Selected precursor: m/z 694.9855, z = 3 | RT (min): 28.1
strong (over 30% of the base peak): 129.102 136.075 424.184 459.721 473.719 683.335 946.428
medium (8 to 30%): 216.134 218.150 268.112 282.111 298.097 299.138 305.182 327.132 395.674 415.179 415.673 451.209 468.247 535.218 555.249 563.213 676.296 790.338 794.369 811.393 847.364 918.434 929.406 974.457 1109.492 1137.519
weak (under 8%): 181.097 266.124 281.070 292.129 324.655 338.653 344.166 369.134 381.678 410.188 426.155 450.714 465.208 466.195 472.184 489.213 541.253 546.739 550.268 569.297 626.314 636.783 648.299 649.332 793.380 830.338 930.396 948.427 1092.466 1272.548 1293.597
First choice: C[+57.0215]HAGHLNGVYYQGGTYSKA
ID confidence: 99%
Precursor error: -1.5 ppm | Cleavages seen: 16 of 18 | Protein's organism: Homo sapiens | Neutral mass: 2081.935 Da | Peptide ends: one end was not made by the enzyme | Order taken from the database: C1-H2, K18-A19
Marked peaks:
218.150	y2+
305.182	y3+
468.247	y4+
569.297	y5+
626.314	y6+
683.335	y7+
811.393	y8+
974.457	y9+
1137.519	y10+
298.097	b2+
369.134	b3+
426.155	b4+
563.213	b5+
282.111	b5++
676.296	b6+
338.653	b6++
790.338	b7+
395.674	b7++
847.364	b8+
424.184	b8++
946.428	b9+
473.719	b9++
1109.492	b10+
555.249	b10++
1272.548	b11+
636.783	b11++
793.380	y8-H2O+
794.369	y8-NH3+
830.338	b8-NH3+
415.179	b8-H2O++
415.673	b8-NH3++
929.406	b9-NH3+
465.208	b9-NH3++
1092.466	b10-NH3+
546.739	b10-NH3++
535.218	a5+
648.299	a6+
918.434	a9+
216.134	internal-SK
266.124	internal-HAG
292.129	internal-YQ
299.138	internal-YY-CO
327.132	internal-YY
136.075	Imm-Y

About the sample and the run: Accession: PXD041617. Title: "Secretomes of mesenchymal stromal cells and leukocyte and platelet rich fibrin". Organism of origin: Homo sapiens. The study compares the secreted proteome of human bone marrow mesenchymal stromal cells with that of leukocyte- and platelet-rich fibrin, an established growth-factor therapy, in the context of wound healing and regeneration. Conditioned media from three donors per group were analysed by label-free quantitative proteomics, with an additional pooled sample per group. The sample: material: L-PRF conditioned medium; extract: conditioned medium, 3 kDa ultrafiltration. Protease for the digest: trypsin. MS2 spectra: HCD, acquired on LTQ Orbitrap Elite.